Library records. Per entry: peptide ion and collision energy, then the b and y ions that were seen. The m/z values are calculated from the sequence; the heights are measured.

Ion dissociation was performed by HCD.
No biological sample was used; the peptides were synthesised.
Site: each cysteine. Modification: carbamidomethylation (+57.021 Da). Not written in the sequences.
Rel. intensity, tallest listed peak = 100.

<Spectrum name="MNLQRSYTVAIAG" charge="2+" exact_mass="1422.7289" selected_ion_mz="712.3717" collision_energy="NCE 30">
<m_z>147.076 246.091 260.160 331.198 359.175 447.219 487.233 497.742 547.277 582.795 639.337 643.334 730.366 893.430 994.477 1093.546 1164.583 1178.653 1277.667</m_z>
<height>21 16 13 3 5 4 3 25 21 26 2 8 4 10 25 23 100 2 6</height>
<ann>"y2" "b2" "y3" "y4" "b3" "b7^2" "b4" "b8^2" "b9^2" "b10^2" "b11^2" "b5" "b6" "b7" "b8" "b9" "b10" "y11" "b11"</ann>
</Spectrum>

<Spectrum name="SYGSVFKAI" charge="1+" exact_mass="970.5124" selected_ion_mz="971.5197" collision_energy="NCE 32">
<m_z>251.103 308.124 331.234 395.156 478.302 494.225 641.293 769.388 840.425</m_z>
<height>78 64 92 82 49 27 18 16 100</height>
<ann>"b2" "b3" "y3" "b4" "y4" "b5" "b6" "b7" "b8"</ann>
</Spectrum>

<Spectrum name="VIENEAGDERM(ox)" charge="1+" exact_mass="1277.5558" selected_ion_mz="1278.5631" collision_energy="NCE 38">
<m_z>166.053 213.160 322.154 342.202 451.197 456.245 585.288 656.325 694.282 828.373 957.416 1113.517</m_z>
<height>12 100 19 44 62 44 81 25 12 31 12 44</height>
<ann>"y1" "b2" "y2" "b3" "y3" "b4" "b5" "b6" "y6" "b8" "b9" "b10"</ann>
</Spectrum>

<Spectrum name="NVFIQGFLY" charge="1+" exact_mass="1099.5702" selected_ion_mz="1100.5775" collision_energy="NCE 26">
<m_z>214.119 295.165 361.187 474.271 602.330 627.314 659.351 740.398 806.420 887.466 919.504</m_z>
<height>26 7 100 55 26 46 40 19 84 9 55</height>
<ann>"b2" "y2" "b3" "b4" "b5" "y5" "b6" "y6" "b7" "y7" "b8"</ann>
</Spectrum>

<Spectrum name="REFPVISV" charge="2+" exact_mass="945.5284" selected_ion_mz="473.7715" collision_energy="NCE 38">
<m_z>118.086 205.118 265.640 286.151 433.219 530.272 629.341 742.425 829.457</m_z>
<height>35 69 3 12 71 10 100 15 3</height>
<ann>"y1" "y2" "b4^2" "b2" "b3" "b4" "b5" "b6" "b7"</ann>
</Spectrum>